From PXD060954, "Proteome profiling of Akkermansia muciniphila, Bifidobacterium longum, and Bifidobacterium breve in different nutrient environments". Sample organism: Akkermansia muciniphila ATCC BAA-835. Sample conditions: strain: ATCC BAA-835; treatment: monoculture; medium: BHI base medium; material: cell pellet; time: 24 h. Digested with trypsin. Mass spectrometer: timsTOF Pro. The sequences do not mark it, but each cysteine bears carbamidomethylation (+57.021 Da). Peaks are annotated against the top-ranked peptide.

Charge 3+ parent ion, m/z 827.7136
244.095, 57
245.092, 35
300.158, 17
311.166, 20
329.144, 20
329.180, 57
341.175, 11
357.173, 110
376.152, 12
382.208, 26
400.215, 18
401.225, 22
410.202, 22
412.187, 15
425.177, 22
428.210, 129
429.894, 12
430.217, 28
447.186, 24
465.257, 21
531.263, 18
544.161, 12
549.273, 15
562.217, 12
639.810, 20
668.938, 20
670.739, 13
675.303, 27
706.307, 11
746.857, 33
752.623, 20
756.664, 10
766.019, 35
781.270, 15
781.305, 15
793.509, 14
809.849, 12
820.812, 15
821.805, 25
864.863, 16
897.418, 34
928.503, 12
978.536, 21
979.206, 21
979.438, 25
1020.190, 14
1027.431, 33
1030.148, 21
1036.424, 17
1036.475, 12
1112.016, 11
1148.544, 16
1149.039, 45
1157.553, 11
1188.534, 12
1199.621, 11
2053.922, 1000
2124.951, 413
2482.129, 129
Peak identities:
* 928.503 = y8
* 746.857 = y13++
* 897.418 = y16++
* 2053.922 = y18
* 2124.951 = y19
* 244.095 = b3
* 357.173 = b4
* 428.210 = b5
* 410.202 = b5-H2O
* 329.180 = a4
* 400.215 = a5
* 376.152 = internal-PYD
* 447.186 = internal-APYD
Top hit: DAGLAPYDGETNADYNGPRPPYK
Certainty: 0.90
PTMs: none | Molecular formula: C109H157N29O38 | Theoretical neutral mass: 2480.1244 Da | Precursor mass error: -2.2 ppm | Bonds covered: 6 of 22 | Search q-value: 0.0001 | Source protein: Nickel-dependent hydrogenase large subunit (Amuc_2129, B2UPR0) | Organism: Akkermansia muciniphila | Stretches of unproven order: D1-G3, P6-Y7, D8-E10, T11-Y15, N16-K23